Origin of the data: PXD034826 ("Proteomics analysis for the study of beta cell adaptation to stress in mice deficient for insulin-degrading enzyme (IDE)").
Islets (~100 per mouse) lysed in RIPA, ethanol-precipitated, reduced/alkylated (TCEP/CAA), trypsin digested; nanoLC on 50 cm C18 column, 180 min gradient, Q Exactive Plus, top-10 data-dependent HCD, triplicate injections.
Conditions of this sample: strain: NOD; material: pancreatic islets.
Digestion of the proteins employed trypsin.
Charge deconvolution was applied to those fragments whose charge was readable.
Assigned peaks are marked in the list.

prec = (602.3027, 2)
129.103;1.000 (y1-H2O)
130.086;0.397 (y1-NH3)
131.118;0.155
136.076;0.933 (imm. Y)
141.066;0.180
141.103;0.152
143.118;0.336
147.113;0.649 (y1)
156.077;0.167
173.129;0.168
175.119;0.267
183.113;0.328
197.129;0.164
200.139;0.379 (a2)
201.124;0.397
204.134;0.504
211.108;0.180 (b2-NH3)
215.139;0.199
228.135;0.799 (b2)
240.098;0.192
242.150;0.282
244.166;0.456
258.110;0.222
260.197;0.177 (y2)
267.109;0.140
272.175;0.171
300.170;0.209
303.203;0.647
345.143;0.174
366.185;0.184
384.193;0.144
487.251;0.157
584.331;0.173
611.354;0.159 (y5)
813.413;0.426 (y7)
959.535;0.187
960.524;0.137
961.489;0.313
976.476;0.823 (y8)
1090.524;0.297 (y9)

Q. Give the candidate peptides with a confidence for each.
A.
1) LNYSDHDVIK - 0.99

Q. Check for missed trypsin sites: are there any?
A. No missed cleavages.

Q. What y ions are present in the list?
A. y1, y2, y5, y7, y8 and y9.